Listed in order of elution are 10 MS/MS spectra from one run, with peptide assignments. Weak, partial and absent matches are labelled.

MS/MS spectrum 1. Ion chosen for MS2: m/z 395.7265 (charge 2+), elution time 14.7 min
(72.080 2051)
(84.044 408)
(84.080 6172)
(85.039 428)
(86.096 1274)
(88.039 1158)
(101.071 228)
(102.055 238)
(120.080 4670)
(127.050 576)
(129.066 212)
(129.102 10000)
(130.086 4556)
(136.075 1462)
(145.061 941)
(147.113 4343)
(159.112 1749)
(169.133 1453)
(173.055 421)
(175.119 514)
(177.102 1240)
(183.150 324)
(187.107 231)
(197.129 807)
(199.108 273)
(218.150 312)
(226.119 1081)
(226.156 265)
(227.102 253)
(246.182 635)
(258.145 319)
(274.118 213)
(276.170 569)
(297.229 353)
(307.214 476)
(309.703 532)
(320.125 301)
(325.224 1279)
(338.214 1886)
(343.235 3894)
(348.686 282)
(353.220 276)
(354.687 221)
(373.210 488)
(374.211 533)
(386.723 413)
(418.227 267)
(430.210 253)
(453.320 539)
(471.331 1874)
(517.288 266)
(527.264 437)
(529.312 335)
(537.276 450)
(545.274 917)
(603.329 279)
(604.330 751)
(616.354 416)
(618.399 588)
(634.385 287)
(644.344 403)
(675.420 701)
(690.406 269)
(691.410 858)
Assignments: [(72.080, "V immonium"), (84.080, "K-NH3 immonium"), (88.039, "a1"), (120.080, "F immonium"), (129.102, "y1-H2O"), (130.086, "y1-NH3"), (145.061, "a2"), (147.113, "y1"), (169.133, "int(PV-CO)"), (173.055, "b2"), (197.129, "int(PV)"), (226.156, "int(KP)"), (246.182, "y2"), (276.170, "int(FK)"), (309.703, "y5(2+)"), (320.125, "b3"), (325.224, "y3-H2O"), (338.214, "y6(2+)"), (343.235, "y3"), (386.723, "prec-H2O(2+)"), (430.210, "b4-H2O"), (453.320, "y4-H2O"), (471.331, "y4"), (527.264, "b5-H2O"), (545.274, "b5"), (618.399, "y5"), (644.344, "b6"), (675.420, "y6")]
Peptide candidates:
1. DGFKPVK, 99%
Elemental formula: C37H59N9O10 | From protein: Uncharacterized protein (KIW84_015369, A0A9D5BQC6)

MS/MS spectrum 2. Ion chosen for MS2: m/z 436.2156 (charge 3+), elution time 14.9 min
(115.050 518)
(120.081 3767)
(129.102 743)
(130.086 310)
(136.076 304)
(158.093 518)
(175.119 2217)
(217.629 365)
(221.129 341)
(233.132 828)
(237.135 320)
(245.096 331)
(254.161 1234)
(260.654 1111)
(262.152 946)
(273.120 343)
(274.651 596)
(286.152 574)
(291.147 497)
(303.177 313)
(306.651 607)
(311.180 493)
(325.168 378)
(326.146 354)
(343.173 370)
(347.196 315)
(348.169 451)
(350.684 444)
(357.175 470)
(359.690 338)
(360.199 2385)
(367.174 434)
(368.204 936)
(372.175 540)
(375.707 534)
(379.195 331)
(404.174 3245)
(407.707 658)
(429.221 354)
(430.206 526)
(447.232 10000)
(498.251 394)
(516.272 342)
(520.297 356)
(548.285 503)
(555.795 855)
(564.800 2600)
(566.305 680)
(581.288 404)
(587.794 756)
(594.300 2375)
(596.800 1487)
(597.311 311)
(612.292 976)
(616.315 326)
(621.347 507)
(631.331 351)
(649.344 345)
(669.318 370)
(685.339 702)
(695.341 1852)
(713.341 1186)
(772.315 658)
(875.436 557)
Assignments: [(115.050, "b2"), (120.081, "F immonium"), (158.093, "y1-NH3"), (175.119, "y1"), (233.132, "b5(2+)"), (245.096, "int(PM(ox))"), (254.161, "int(PR)"), (273.120, "int(SGQ)"), (286.152, "y2-NH3"), (303.177, "y2"), (306.651, "b6(2+)"), (343.173, "y3-NH3"), (348.169, "b7-H2O(2+)"), (357.175, "b7(2+)"), (360.199, "y3"), (368.204, "b4"), (429.221, "y4-H2O"), (447.232, "y4"), (498.251, "int(PRPM(ox))"), (564.800, "y10-CH4SO(2+)"), (587.794, "y10-H2O(2+)"), (594.300, "y5"), (596.800, "y10(2+)"), (612.292, "b6"), (649.344, "b7-CH4SO"), (695.341, "y6"), (713.341, "b7"), (875.436, "y8-CH4SO")]
Peptide candidates:
1. GGPRPM(ox)TFSGQR, 99%
Elemental formula: C54H87N19O17S | From protein: peptidylprolyl isomerase (KIW84_036278, A0A9D4Y465)

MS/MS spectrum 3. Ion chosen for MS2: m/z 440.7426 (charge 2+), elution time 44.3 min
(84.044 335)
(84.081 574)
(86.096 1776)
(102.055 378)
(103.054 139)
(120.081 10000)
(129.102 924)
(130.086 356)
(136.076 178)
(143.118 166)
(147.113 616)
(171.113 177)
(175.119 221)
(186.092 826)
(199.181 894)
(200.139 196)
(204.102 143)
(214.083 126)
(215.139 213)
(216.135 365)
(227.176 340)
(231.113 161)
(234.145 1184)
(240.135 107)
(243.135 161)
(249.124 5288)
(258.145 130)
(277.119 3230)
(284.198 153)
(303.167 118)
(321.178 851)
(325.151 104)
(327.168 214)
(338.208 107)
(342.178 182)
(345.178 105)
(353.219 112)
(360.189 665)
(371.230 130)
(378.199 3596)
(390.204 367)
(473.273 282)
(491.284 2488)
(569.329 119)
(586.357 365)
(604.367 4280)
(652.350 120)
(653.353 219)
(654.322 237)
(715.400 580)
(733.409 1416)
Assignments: [(84.044, "E-H2O immonium"), (84.081, "K-NH3 immonium"), (86.096, "L/I immonium"), (102.055, "E immonium"), (120.081, "F immonium"), (129.102, "y1-H2O"), (130.086, "y1-NH3"), (143.118, "int(IG-CO)"), (147.113, "y1"), (171.113, "int(IG)"), (199.181, "int(LI-CO)"), (215.139, "int(EL-CO)"), (216.135, "y2-H2O"), (227.176, "int(LI)"), (234.145, "y2"), (240.135, "int(IGS-H2O)"), (243.135, "int(EL)"), (249.124, "a2"), (258.145, "int(IGS)"), (277.119, "b2"), (284.198, "int(LIG)"), (303.167, "y3-H2O"), (321.178, "y3"), (345.178, "int(IGSS)"), (360.189, "y4-H2O"), (371.230, "int(LIGS)"), (378.199, "y4"), (390.204, "b3"), (473.273, "y5-H2O"), (491.284, "y5"), (586.357, "y6-H2O"), (604.367, "y6"), (715.400, "y7-H2O"), (733.409, "y7")]
Peptide candidates:
1. FELIGSSK, 99%
Elemental formula: C40H65N9O13 | From protein: Plastid-lipid-associated protein 6 (KIW84_063637, A0A9D5A532)

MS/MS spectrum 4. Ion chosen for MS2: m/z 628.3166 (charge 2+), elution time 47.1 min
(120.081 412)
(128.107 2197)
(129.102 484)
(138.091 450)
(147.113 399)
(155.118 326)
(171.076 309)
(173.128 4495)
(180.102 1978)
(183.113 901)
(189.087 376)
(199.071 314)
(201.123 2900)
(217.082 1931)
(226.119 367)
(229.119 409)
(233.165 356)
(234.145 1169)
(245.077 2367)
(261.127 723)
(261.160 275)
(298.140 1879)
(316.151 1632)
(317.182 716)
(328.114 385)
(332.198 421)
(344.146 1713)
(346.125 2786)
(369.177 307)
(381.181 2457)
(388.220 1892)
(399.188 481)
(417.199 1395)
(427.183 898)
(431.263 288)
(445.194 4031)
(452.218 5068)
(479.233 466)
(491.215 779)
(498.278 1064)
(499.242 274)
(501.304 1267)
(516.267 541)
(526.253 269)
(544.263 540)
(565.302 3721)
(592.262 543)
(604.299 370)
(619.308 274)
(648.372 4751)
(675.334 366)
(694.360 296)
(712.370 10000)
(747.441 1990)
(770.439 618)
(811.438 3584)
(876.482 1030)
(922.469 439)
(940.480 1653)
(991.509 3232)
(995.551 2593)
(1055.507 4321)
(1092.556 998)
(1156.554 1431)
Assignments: [(120.081, "F immonium"), (129.102, "y1-H2O"), (147.113, "y1"), (173.128, "a2"), (183.113, "b2-H2O"), (189.087, "int(TD-CO)"), (199.071, "int(TD-H2O)"), (201.123, "b2"), (217.082, "int(TD)"), (229.119, "int(EV)"), (233.165, "int(FI-CO)"), (234.145, "y2"), (245.077, "int(DE)"), (261.160, "int(FI)"), (298.140, "b3-H2O"), (316.151, "b3"), (317.182, "y3-CH4SO"), (328.114, "int(TDE-H2O)"), (332.198, "int(FIA)"), (344.146, "int(DEV)"), (346.125, "int(TDE)"), (381.181, "y3"), (388.220, "y4-CH4SO"), (417.199, "a4"), (427.183, "b4-H2O"), (431.263, "int(VFIA)"), (445.194, "b4"), (452.218, "y4"), (479.233, "int(FIAM(ox))"), (491.215, "int(DEVF)"), (501.304, "y5-CH4SO"), (516.267, "a5"), (526.253, "b5-H2O"), (544.263, "b5"), (565.302, "y5"), (619.308, "prec-H2O(2+)"), (648.372, "y6-CH4SO"), (694.360, "y6-H2O"), (712.370, "y6"), (747.441, "y7-CH4SO"), (811.438, "y7"), (876.482, "y8-CH4SO"), (922.469, "y8-H2O"), (940.480, "y8"), (991.509, "y9-CH4SO"), (1055.507, "y9"), (1092.556, "y10-CH4SO"), (1156.554, "y10")]
Peptide candidates:
1. VTDEVFIAM(ox)SK, 99%
Elemental formula: C55H90N12O19S

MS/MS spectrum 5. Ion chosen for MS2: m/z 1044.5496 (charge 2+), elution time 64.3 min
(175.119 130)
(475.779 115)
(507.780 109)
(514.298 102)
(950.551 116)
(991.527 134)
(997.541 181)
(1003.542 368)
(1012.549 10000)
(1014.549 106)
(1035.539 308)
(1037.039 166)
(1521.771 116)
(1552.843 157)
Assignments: [(175.119, "y1"), (475.779, "y9-CH4SO(2+)"), (507.780, "y9(2+)"), (950.551, "y9-CH4SO"), (997.541, "y9-NH3"), (1012.549, "prec-CH4SO(2+)"), (1014.549, "y9"), (1035.539, "prec-H2O(2+)")]
Peptide candidates:
1. VVSISPFQSEGPRPVM(ox)VSR, 60%

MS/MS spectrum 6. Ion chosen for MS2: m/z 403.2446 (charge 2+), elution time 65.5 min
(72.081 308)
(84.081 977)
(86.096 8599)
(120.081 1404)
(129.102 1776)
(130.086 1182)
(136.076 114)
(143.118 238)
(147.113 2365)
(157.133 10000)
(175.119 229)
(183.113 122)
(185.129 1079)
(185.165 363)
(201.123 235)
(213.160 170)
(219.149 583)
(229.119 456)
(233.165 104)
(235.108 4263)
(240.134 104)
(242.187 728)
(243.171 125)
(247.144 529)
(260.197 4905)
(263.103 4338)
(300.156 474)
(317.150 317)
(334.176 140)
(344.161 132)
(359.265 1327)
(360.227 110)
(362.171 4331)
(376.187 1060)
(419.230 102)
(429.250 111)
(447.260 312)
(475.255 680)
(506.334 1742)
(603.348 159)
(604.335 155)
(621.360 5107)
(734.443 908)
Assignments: [(72.081, "V immonium"), (84.081, "K-NH3 immonium"), (86.096, "L/I immonium"), (120.081, "F immonium"), (129.102, "y1-H2O"), (130.086, "y1-NH3"), (147.113, "y1"), (157.133, "a2"), (185.129, "b2"), (185.165, "int(VL-CO)"), (201.123, "int(LD-CO)"), (213.160, "int(VL)"), (219.149, "int(FV-CO)"), (229.119, "int(LD)"), (235.108, "int(DF-CO)"), (242.187, "y2-H2O"), (243.171, "y2-NH3"), (247.144, "int(FV)"), (260.197, "y2"), (263.103, "int(DF)"), (300.156, "b3"), (359.265, "y3"), (360.227, "int(FVL)"), (362.171, "int(DFV)"), (376.187, "int(LDF)"), (475.255, "int(LDFV)"), (506.334, "y4"), (603.348, "y5-H2O"), (604.335, "y5-NH3"), (621.360, "y5"), (734.443, "y6")]
Peptide candidates:
1. ALDFVLK, 99%
Elemental formula: C39H64N8O10 | From protein: peptidylprolyl isomerase (KIW84_036278, A0A9D4Y465)

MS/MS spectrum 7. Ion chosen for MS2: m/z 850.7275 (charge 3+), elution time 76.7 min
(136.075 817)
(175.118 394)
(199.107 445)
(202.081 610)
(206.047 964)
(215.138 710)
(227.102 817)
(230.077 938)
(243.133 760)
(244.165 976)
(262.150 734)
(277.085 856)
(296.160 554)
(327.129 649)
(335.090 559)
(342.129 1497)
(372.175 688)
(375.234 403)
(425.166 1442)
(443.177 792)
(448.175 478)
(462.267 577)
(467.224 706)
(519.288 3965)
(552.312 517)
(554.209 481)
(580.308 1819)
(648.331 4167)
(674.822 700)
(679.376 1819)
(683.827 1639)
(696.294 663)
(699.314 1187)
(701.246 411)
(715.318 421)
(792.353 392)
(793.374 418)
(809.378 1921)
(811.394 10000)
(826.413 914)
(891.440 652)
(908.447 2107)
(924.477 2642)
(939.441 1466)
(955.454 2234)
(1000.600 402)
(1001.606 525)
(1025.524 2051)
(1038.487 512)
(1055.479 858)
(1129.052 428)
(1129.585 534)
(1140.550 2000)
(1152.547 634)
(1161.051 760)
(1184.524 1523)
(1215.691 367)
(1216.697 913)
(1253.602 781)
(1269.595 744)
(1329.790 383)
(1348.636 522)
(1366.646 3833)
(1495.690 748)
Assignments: [(136.075, "Y immonium"), (175.118, "y1"), (199.107, "int(PT)"), (202.081, "a2"), (215.138, "int(TL)"), (227.102, "int(EP)"), (230.077, "b2"), (262.150, "y2"), (277.085, "int(M(ox)E)"), (296.160, "int(PPT)"), (327.129, "b3"), (342.129, "int(PED)"), (375.234, "y3"), (443.177, "int(PEDT)"), (462.267, "y4"), (467.224, "int(PPTGN)"), (519.288, "y5"), (580.308, "int(PPTGNI)"), (648.331, "y6"), (674.822, "y12-H2O(2+)"), (683.827, "y12(2+)"), (696.294, "b7"), (792.353, "b8-NH3"), (809.378, "b8"), (811.394, "y7"), (908.447, "b9"), (924.477, "y8"), (1025.524, "y9"), (1055.479, "b10"), (1129.052, "y21-CH4SO(2+)"), (1140.550, "y10"), (1152.547, "y21-NH3(2+)"), (1161.051, "y21(2+)"), (1184.524, "b11"), (1269.595, "y11"), (1348.636, "y12-H2O"), (1366.646, "y12"), (1495.690, "y13")]
Peptide candidates:
1. NDPPTGNIVM(ox)EPEDTLYEGSISR, 99%
Elemental formula: C107H168N28O42S | From protein: NAD(P)-binding domain-containing protein (KIW84_041239, A0A9D4X7J3)

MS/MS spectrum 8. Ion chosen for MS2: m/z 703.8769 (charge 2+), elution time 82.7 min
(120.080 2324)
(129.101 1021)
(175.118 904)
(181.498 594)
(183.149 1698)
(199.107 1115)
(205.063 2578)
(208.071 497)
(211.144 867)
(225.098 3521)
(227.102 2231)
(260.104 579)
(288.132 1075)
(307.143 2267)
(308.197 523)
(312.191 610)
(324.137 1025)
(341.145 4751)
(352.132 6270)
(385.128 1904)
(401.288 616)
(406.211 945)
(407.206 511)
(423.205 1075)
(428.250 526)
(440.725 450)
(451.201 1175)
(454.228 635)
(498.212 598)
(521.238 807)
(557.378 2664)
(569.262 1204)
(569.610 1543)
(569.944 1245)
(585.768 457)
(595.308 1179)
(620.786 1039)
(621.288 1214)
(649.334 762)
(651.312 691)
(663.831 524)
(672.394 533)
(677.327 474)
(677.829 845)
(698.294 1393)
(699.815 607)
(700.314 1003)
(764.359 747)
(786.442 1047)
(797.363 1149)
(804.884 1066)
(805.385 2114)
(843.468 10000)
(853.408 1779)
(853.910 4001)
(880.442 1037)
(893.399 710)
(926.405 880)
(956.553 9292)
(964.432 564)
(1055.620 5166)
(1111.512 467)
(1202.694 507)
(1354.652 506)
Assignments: [(120.080, "F immonium"), (175.118, "y1"), (205.063, "b2"), (288.132, "b3-CH4SO"), (324.137, "a3"), (352.132, "b3"), (401.288, "y3"), (423.205, "a4"), (451.201, "b4"), (557.378, "y5"), (672.394, "y6"), (786.442, "y7"), (843.468, "y8"), (956.553, "y9"), (1055.620, "y10"), (1202.694, "y11")]
Peptide candidates:
1. M(ox)GFVLGNDGVLLR, 99%
Elemental formula: C62H103N17O18S | From protein: Photosynthesis system II assembly factor Ycf48/Hcf136-like domain-containing protein (KIW84_074030, A0A9D4ZY36)
Probably mixed in: SHC(cam)IAEVEKDAIPENLPPLTADFAEDKDVC(cam)K, charge 5, m/z 703.14; its peaks: b2 225.098, y2 307.143, b3 385.128, y3 406.211, b4 498.212, y4 521.238, y5 649.334, b6 698.294, y6 764.359, b7 797.363, y7 893.399, b8 926.405, y9 1111.512

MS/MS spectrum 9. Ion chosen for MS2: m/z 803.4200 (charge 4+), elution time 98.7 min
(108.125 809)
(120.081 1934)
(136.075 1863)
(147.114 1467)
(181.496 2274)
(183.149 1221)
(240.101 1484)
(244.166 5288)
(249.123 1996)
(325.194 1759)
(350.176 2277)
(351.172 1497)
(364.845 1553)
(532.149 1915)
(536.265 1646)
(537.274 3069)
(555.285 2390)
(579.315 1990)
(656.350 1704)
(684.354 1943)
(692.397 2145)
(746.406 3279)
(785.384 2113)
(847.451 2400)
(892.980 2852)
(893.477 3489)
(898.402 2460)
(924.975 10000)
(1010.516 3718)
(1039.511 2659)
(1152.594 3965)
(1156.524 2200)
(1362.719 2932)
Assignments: [(136.075, "Y immonium"), (147.114, "y1"), (244.166, "y2"), (579.315, "int(PPDVAV)"), (746.406, "y8"), (847.451, "y9"), (892.980, "y18-CH4SO(2+)"), (893.477, "y18-CH4SO(2+) M+1"), (924.975, "y18(2+)"), (1010.516, "y10"), (1039.511, "b10"), (1152.594, "b11"), (1362.719, "b13")]
Peptide candidates:
1. LGKENPVDADLPLPPDVAVIM(ox)YTSGSTGLPK, 90%
Elemental formula: C143H232N34O47S | From protein: Long chain acyl-CoA synthetase 9 (KIW84_061175, A0A9D5A3T3)

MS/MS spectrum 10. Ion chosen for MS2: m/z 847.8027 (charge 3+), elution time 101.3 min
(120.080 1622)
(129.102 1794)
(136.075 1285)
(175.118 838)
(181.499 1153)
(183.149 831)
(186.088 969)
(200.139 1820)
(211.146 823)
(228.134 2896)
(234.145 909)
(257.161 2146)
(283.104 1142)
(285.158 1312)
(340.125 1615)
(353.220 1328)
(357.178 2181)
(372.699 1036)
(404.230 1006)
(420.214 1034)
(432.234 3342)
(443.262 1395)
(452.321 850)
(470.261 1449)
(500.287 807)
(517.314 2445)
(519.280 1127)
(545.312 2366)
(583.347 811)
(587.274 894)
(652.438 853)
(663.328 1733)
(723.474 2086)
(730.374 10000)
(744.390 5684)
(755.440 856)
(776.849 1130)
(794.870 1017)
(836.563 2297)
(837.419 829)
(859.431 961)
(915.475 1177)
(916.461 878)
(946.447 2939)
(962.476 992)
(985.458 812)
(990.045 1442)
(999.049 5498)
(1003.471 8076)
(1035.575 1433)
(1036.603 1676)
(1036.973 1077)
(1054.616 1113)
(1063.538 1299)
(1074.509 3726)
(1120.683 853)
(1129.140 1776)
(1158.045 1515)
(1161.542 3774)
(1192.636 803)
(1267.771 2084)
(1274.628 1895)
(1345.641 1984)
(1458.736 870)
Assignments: [(120.080, "F immonium"), (129.102, "y1-H2O"), (183.149, "int(LP-CO)"), (186.088, "b3"), (211.146, "int(LP)"), (234.145, "y2"), (257.161, "a4"), (285.158, "b4"), (357.178, "y7-NH3(2+)"), (452.321, "int(PIIK)"), (517.314, "a6"), (519.280, "y5"), (545.312, "b6"), (652.438, "int(PIIKSL)"), (730.374, "y7"), (755.440, "b8"), (859.431, "y8"), (946.447, "y9"), (985.458, "y10-H2O"), (990.045, "y20-H2O(2+)"), (999.049, "y20(2+)"), (1003.471, "y10"), (1074.509, "y11"), (1129.140, "y22(2+)"), (1161.542, "y12"), (1267.771, "b13"), (1274.628, "y13"), (1345.641, "y14"), (1458.736, "y15")]
Peptide candidates:
1. AGGVFLPIIKSLALSAGSEPNSPTSK, 99%
Elemental formula: C114H189N29O36

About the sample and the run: Sample source (organism): Lathyrus oleraceus. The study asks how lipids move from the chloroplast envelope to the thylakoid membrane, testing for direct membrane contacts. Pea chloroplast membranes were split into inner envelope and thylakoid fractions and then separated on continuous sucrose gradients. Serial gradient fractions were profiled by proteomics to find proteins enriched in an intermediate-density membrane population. Sample conditions: material: chloroplast membrane fraction; extract: sucrose gradient membrane fraction, in-gel tryptic digest. Protein digestion was performed with trypsin. Instrument: Orbitrap Eclipse.